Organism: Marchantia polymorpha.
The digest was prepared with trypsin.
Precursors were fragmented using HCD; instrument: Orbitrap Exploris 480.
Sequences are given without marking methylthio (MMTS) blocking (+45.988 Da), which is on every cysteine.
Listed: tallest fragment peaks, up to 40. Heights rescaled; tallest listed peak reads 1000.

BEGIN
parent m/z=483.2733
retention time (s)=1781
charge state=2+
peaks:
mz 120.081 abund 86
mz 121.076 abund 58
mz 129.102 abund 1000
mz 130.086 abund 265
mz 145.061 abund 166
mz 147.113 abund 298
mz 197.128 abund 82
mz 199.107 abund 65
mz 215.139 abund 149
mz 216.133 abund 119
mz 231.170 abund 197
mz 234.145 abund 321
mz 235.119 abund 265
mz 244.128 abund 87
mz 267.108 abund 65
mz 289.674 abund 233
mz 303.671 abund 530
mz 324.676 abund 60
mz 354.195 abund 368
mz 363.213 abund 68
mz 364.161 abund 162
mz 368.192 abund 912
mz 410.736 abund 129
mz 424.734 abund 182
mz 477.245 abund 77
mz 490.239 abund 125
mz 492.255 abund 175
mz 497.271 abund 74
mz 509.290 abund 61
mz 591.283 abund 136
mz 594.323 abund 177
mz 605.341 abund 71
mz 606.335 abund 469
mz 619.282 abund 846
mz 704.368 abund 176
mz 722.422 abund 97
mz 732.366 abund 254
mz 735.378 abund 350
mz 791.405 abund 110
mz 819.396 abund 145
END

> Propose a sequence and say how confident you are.
SGVKPHELV
How sure: firm, 99%

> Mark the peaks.
b7²⁺	368.192
b6²⁺	303.671
b6	606.335
b7	735.378
y2	231.170
b8²⁺	424.734
y5	594.323
KPHE internal	492.255
b2	145.061
PHE internal	364.161
a3	216.133
y6	722.422
b3	244.128
PHEL internal	477.245
y4	497.271
KPH internal	363.213

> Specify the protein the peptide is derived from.
Large ribosomal subunit protein uL6 N-terminal domain-containing protein (AXG93_4421s1160, A0A176WI35), residues 224 to 232.

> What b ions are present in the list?
b2, b3, b6, b7 and b8.

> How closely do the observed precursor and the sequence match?
Referenced to the computed m/z of 483.2744, the error is -2.2 ppm.

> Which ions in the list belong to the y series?
y2, y4, y5 and y6.